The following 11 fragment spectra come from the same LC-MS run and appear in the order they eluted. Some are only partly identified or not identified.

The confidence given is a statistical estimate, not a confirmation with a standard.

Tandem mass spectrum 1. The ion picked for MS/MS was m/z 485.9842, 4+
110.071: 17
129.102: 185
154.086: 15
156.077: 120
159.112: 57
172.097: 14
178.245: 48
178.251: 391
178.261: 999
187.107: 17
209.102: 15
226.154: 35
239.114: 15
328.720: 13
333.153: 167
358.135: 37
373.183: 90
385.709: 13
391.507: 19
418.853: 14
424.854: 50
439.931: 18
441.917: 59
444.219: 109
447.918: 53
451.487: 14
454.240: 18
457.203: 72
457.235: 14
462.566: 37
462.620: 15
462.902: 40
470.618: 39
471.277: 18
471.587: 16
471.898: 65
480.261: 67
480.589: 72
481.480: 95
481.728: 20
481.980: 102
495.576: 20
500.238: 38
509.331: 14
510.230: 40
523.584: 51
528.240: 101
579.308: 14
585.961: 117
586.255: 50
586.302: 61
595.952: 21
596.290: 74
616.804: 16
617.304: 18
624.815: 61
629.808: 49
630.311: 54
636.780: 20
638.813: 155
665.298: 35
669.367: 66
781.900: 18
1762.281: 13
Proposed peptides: unknown

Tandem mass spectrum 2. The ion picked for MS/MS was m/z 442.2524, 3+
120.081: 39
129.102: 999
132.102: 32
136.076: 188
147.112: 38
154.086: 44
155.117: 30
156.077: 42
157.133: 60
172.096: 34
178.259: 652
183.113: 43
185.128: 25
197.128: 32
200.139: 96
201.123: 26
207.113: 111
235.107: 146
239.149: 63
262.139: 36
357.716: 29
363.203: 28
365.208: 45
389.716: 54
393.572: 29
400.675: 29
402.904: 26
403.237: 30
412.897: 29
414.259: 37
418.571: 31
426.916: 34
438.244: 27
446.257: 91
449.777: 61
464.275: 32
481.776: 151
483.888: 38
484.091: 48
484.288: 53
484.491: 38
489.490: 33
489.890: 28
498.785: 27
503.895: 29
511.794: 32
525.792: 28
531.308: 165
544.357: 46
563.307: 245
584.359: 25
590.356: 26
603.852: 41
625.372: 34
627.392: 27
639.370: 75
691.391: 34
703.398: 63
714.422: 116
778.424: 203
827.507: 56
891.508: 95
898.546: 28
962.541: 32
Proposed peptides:
1. AKYAISM(ox)ARKIG | 98%
Fragment ions:
120.081: 39 [n/a]
129.102: 999 [n/a]
132.102: 32 [n/a]
136.076: 188 [Y immonium]
147.112: 38 [n/a]
154.086: 44 [n/a]
155.117: 30 [n/a]
156.077: 42 [n/a]
157.133: 60 [n/a]
172.096: 34 [n/a]
178.259: 652 [n/a]
183.113: 43 [b2-17]
185.128: 25 [n/a]
197.128: 32 [n/a]
200.139: 96 [b2]
201.123: 26 [n/a]
207.113: 111 [n/a]
235.107: 146 [n/a]
239.149: 63 [n/a]
262.139: 36 [n/a]
357.716: 29 [y7-64^2]
363.203: 28 [b3]
365.208: 45 [n/a]
389.716: 54 [y7^2]
393.572: 29 [n/a]
400.675: 29 [n/a]
402.904: 26 [n/a]
403.237: 30 [n/a]
412.897: 29 [n/a]
414.259: 37 [y8-64^2]
418.571: 31 [y11^3]
426.916: 34 [n/a]
438.244: 27 [n/a]
446.257: 91 [y8^2]
449.777: 61 [y9-64^2]
464.275: 32 [n/a]
481.776: 151 [y9^2]
483.888: 38 [n/a]
484.091: 48 [n/a]
484.288: 53 [n/a]
484.491: 38 [n/a]
489.490: 33 [n/a]
489.890: 28 [n/a]
498.785: 27 [n/a]
503.895: 29 [n/a]
511.794: 32 [n/a]
525.792: 28 [n/a]
531.308: 165 [y10-64^2]
544.357: 46 [y5]
563.307: 245 [y10^2]
584.359: 25 [n/a]
590.356: 26 [n/a]
603.852: 41 [n/a]
625.372: 34 [n/a]
627.392: 27 [y6-64]
639.370: 75 [n/a]
691.391: 34 [y6]
703.398: 63 [n/a]
714.422: 116 [y7-64]
778.424: 203 [y7]
827.507: 56 [y8-64]
891.508: 95 [y8]
898.546: 28 [y9-64]
962.541: 32 [y9]

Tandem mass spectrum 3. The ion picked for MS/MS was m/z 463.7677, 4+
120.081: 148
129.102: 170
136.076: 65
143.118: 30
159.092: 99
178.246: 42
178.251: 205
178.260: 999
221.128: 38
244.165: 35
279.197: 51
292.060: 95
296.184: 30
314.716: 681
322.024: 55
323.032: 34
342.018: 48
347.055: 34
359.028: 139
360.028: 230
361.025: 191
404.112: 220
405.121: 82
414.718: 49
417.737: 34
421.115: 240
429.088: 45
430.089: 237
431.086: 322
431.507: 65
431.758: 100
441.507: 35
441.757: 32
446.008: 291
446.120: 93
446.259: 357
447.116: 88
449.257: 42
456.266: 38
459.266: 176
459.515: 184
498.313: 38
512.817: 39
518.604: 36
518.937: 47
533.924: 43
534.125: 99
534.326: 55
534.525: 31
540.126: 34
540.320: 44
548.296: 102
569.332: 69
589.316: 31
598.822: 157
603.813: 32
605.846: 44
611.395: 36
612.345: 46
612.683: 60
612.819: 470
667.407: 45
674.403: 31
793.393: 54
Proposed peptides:
1. ESIRRGEVPAELRRLA | 90%
Fragment ions:
120.081: 148 [n/a]
129.102: 170 [n/a]
136.076: 65 [n/a]
143.118: 30 [n/a]
159.092: 99 [n/a]
178.246: 42 [n/a]
178.251: 205 [n/a]
178.260: 999 [n/a]
221.128: 38 [n/a]
244.165: 35 [n/a]
279.197: 51 [n/a]
292.060: 95 [n/a]
296.184: 30 [n/a]
314.716: 681 [y5^2]
322.024: 55 [n/a]
323.032: 34 [n/a]
342.018: 48 [n/a]
347.055: 34 [n/a]
359.028: 139 [n/a]
360.028: 230 [n/a]
361.025: 191 [n/a]
404.112: 220 [n/a]
405.121: 82 [n/a]
414.718: 49 [b7^2]
417.737: 34 [n/a]
421.115: 240 [n/a]
429.088: 45 [n/a]
430.089: 237 [n/a]
431.086: 322 [n/a]
431.507: 65 [y15^4]
431.758: 100 [y15^4 M+1]
441.507: 35 [n/a]
441.757: 32 [n/a]
446.008: 291 [n/a]
446.120: 93 [n/a]
446.259: 357 [n/a]
447.116: 88 [n/a]
449.257: 42 [n/a]
456.266: 38 [y12^3]
459.266: 176 [p-18^4]
459.515: 184 [p-17^4]
498.313: 38 [y4-17]
512.817: 39 [y9^2]
518.604: 36 [n/a]
518.937: 47 [n/a]
533.924: 43 [n/a]
534.125: 99 [n/a]
534.326: 55 [n/a]
534.525: 31 [n/a]
540.126: 34 [n/a]
540.320: 44 [n/a]
548.296: 102 [b10^2]
569.332: 69 [n/a]
589.316: 31 [n/a]
598.822: 157 [n/a]
603.813: 32 [b11-18^2]
605.846: 44 [y11^2]
611.395: 36 [y5-17]
612.345: 46 [n/a]
612.683: 60 [n/a]
612.819: 470 [b11^2]
667.407: 45 [n/a]
674.403: 31 [n/a]
793.393: 54 [n/a]

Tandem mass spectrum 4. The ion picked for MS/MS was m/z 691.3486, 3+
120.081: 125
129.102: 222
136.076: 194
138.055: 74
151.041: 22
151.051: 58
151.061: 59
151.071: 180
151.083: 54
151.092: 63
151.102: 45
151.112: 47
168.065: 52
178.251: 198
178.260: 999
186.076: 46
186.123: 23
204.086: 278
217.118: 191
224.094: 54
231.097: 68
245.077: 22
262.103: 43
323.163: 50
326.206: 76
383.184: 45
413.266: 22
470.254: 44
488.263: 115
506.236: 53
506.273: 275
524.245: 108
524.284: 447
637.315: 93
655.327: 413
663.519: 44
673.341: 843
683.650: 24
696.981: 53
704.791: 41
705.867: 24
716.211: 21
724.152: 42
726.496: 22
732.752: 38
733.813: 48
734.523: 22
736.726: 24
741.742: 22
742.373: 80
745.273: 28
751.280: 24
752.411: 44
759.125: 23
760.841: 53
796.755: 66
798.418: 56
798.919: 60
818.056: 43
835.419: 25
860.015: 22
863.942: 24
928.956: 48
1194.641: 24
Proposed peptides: unassigned

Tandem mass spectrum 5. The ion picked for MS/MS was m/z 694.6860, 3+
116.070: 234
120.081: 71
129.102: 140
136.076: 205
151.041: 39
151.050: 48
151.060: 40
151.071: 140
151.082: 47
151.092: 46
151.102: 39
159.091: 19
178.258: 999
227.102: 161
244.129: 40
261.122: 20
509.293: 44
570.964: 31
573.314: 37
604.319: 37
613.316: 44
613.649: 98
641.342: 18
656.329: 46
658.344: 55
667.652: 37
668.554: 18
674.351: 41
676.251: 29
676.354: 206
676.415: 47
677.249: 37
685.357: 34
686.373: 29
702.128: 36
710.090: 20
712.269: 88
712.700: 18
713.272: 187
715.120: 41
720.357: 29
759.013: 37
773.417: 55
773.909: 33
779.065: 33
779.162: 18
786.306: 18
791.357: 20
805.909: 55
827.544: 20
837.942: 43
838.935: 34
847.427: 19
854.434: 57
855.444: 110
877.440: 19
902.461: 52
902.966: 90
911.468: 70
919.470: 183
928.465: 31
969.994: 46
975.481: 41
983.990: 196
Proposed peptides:
1. YPGKIDVHWTRAGEVQEP | 90%
Fragment ions:
116.070: 234 [y1]
120.081: 71 [n/a]
129.102: 140 [n/a]
136.076: 205 [Y immonium]
151.041: 39 [n/a]
151.050: 48 [n/a]
151.060: 40 [n/a]
151.071: 140 [n/a]
151.082: 47 [n/a]
151.092: 46 [n/a]
151.102: 39 [n/a]
159.091: 19 [W immonium]
178.258: 999 [n/a]
227.102: 161 [y2-18]
244.129: 40 [n/a]
261.122: 20 [b2]
509.293: 44 [n/a]
570.964: 31 [n/a]
573.314: 37 [n/a]
604.319: 37 [n/a]
613.316: 44 [n/a]
613.649: 98 [n/a]
641.342: 18 [n/a]
656.329: 46 [n/a]
658.344: 55 [n/a]
667.652: 37 [n/a]
668.554: 18 [n/a]
674.351: 41 [b6]
676.251: 29 [n/a]
676.354: 206 [n/a]
676.415: 47 [n/a]
677.249: 37 [n/a]
685.357: 34 [n/a]
686.373: 29 [n/a]
702.128: 36 [n/a]
710.090: 20 [n/a]
712.269: 88 [n/a]
712.700: 18 [n/a]
713.272: 187 [n/a]
715.120: 41 [n/a]
720.357: 29 [n/a]
759.013: 37 [n/a]
773.417: 55 [b7]
773.909: 33 [n/a]
779.065: 33 [n/a]
779.162: 18 [n/a]
786.306: 18 [n/a]
791.357: 20 [n/a]
805.909: 55 [b14^2]
827.544: 20 [n/a]
837.942: 43 [n/a]
838.935: 34 [n/a]
847.427: 19 [n/a]
854.434: 57 [n/a]
855.444: 110 [b15^2]
877.440: 19 [n/a]
902.461: 52 [y16-18^2]
902.966: 90 [y16-18^2 M+1]
911.468: 70 [y16^2]
919.470: 183 [b16^2]
928.465: 31 [n/a]
969.994: 46 [n/a]
975.481: 41 [b17-17^2]
983.990: 196 [b17^2]

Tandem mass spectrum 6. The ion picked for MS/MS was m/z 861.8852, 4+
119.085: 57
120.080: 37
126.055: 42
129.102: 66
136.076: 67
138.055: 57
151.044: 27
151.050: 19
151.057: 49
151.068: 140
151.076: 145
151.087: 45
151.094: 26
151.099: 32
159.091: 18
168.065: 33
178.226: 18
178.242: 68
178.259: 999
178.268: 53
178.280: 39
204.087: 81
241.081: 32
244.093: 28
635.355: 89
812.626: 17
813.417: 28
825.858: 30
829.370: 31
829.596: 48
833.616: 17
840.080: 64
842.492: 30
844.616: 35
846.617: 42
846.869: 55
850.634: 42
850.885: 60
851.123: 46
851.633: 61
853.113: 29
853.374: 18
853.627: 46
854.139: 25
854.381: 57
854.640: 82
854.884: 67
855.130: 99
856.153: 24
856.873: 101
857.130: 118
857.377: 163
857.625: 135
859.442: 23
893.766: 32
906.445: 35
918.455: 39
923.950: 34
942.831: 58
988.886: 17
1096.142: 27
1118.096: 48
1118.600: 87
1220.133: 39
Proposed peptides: unidentified

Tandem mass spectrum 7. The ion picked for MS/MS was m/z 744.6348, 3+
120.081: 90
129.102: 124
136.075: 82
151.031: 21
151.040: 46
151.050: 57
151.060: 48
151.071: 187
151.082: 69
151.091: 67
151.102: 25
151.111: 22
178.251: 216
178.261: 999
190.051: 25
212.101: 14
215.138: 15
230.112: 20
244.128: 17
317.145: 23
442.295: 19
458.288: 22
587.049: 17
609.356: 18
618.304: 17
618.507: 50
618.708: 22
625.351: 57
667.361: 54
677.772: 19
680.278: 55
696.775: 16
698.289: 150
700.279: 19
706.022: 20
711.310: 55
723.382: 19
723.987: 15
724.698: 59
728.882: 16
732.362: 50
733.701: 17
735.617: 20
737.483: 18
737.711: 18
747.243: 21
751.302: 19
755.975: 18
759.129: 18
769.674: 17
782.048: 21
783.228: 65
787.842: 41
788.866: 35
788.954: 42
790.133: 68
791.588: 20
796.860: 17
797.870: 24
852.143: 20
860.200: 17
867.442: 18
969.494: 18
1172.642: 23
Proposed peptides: none found

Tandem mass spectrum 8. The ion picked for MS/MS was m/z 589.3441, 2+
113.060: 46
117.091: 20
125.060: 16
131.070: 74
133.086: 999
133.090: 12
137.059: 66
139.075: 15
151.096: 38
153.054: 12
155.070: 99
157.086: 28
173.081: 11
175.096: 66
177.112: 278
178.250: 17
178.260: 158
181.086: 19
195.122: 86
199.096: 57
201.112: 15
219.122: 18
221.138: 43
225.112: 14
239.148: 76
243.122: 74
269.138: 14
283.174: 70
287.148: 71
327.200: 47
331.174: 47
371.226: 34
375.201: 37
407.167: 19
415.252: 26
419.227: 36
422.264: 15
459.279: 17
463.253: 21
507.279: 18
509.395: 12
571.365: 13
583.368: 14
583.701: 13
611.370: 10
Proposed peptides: no confident match

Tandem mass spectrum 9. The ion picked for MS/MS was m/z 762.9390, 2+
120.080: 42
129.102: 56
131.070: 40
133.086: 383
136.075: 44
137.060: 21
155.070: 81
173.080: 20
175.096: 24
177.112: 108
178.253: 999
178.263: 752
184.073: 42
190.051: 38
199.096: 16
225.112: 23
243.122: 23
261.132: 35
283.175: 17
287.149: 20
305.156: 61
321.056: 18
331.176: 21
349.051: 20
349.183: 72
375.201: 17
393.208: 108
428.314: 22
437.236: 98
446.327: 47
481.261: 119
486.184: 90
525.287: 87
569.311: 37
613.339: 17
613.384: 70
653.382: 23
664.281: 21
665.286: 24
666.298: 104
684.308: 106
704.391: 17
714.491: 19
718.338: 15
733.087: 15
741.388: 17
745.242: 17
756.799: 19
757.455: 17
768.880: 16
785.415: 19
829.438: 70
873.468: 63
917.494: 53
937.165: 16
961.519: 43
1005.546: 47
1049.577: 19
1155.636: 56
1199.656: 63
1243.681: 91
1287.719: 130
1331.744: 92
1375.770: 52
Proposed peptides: none found

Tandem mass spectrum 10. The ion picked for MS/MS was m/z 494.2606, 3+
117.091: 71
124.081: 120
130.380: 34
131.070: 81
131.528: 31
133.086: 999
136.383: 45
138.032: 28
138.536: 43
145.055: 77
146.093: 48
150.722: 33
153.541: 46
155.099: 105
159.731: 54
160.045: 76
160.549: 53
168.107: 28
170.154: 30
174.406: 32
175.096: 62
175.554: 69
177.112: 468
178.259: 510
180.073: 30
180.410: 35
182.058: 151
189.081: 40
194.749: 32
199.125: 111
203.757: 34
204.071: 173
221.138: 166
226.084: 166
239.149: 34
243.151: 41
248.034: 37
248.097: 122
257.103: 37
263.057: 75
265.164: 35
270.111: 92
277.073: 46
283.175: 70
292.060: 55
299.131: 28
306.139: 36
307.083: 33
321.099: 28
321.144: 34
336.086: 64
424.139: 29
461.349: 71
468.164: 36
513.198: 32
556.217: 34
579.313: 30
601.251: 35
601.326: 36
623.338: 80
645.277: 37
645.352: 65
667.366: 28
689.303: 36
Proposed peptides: unidentified

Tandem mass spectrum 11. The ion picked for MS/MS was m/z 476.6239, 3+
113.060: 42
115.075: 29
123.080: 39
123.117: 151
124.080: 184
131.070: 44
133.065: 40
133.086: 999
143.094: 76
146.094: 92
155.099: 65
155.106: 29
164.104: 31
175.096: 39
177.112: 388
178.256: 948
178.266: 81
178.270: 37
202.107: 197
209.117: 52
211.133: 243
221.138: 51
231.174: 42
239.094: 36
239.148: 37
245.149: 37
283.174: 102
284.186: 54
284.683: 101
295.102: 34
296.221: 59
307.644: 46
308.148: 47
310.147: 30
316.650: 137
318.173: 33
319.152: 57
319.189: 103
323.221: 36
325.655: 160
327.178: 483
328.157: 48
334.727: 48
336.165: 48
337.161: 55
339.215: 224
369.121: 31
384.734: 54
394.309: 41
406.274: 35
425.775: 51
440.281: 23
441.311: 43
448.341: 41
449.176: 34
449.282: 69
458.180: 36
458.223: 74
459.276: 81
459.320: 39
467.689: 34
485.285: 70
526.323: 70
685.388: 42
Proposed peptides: no peptide assigned

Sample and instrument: Species of origin: Homo sapiens. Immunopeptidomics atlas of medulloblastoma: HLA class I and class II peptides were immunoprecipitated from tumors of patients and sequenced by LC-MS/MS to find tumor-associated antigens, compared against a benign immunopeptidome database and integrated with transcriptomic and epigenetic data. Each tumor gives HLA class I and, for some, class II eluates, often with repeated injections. Recorded for this sample: material: brain tumor tissue; clinical group: medulloblastoma; extract: HLA class II immunoprecipitation (Tü39 and L243). No protease was added before measurement. Instrument and fragmentation method: Orbitrap Fusion Lumos, HCD.